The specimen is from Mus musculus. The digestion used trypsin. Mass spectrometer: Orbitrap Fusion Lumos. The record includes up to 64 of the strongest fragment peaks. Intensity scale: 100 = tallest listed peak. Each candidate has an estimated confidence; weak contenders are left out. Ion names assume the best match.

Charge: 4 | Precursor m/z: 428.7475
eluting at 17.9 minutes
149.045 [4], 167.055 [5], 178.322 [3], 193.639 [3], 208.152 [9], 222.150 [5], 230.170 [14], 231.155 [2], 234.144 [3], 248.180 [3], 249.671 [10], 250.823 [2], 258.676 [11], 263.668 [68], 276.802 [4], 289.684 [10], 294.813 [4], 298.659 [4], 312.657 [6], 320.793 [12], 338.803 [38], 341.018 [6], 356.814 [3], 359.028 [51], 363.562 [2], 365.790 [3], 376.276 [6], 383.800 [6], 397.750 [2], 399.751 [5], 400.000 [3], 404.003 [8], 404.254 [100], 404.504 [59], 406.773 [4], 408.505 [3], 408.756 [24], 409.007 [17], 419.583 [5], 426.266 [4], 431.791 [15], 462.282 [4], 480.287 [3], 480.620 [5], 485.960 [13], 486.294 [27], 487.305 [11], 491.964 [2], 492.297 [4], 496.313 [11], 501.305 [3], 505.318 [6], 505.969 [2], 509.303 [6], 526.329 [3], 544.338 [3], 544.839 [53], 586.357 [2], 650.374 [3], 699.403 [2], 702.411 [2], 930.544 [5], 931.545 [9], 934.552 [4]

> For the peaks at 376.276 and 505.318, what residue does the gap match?
The spacing comes out at 129.042. That corresponds to glutamate (E), residue mass 129.043.

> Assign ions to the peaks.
{"404.254": "p-H3PO4^4", "263.668": "b3-H3PO4^2", "404.504": "p-H3PO4^4 iso1", "544.839": "y5^2", "431.791": "y3^2", "230.170": "cleaved tag", "487.305": "y2-H2O", "496.313": "y4^2", "376.276": "y1", "505.318": "y2", "312.657": "b3^2", "222.150": "b2^2", "426.266": "b2-NH3", "193.639": "b1^2", "526.329": "b3-H3PO4", "363.562": "y5^3", "586.357": "y6-H3PO4^2"}

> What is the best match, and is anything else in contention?
[TMT6plex]-RGT[Phospho]PEK[TMT6plex]EK[TMT6plex] (high)

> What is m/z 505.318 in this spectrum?
The identity of the m/z 505.318 peak is y2: the last 2 residues (EK), charge 1+.

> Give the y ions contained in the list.
y1, y2, y3, y4 and y5.

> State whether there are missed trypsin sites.
Uncut after R1 and K6; total 2.